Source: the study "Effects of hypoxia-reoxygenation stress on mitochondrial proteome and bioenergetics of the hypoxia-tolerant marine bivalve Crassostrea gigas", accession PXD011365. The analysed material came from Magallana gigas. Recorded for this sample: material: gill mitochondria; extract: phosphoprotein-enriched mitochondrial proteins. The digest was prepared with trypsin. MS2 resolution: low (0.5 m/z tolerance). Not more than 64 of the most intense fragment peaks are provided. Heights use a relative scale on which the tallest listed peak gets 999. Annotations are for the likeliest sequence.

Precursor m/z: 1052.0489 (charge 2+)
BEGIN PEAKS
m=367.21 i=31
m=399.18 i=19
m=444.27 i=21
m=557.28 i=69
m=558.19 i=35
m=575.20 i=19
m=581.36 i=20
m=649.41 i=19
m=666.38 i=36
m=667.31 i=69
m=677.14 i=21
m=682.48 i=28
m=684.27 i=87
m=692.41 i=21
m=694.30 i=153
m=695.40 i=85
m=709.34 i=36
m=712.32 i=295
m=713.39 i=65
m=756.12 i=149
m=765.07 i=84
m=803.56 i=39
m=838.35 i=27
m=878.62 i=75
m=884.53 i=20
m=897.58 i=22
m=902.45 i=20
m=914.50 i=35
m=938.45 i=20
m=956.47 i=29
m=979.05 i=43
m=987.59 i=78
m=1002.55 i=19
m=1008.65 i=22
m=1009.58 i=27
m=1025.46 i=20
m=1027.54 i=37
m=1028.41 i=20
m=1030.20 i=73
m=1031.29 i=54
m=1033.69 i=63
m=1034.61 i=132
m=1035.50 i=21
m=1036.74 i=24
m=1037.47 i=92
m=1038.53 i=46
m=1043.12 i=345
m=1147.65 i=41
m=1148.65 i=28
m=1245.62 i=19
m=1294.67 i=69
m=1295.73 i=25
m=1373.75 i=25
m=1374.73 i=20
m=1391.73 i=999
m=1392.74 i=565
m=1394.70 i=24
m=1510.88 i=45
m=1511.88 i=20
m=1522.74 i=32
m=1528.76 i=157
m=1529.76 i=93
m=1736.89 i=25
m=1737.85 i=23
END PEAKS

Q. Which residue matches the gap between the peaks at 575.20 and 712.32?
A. The separation is 137.12, consistent with histidine (H) at residue mass 137.06.

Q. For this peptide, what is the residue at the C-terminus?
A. Lysine, K.

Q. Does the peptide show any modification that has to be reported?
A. No, none to report.

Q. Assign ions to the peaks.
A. 367.21 y3; 581.36 y5; 709.34 y6; 838.35 y7; 1147.65 y10; 1294.67 y11; 1391.73 y12; 1528.76 y13; 765.07 y13++; 878.62 y15++; 987.59 y17++; 575.20 b5; 712.32 b6; 956.47 b8; 1394.70 b12; 1522.74 b13; 1736.89 b15; 692.41 y6-NH3; 1373.75 y12-H2O; 1510.88 y13-H2O; 756.12 y13-H2O++; 444.27 b4-H2O; 557.28 b5-H2O; 694.30 b6-H2O; 938.45 b8-H2O; 1037.47 b9-H2O; 684.27 a6; 1027.54 a9; 1043.12 precursor-H2O++; 713.39 b6 isotope; 1148.65 y10 isotope; 1295.73 y11 isotope; 1392.74 y12 isotope; 1529.76 y13 isotope

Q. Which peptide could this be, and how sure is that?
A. EFANIHPFVPLEQTLGYK
Confidence in the match: 0.99

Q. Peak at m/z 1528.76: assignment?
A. It is y13 at m/z 1528.76: the last 13 residues (HPFVPLEQTLGYK), charge 1+.

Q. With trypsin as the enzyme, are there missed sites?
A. The peptide contains none.

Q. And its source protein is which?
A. glycine dehydrogenase (aminomethyl-transferring) (CGI_10021361, K1RG52), residues 592 to 609; number of other genes with the same peptide: 1.

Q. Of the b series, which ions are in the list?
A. b5, b6, b8, b12, b13 and b15.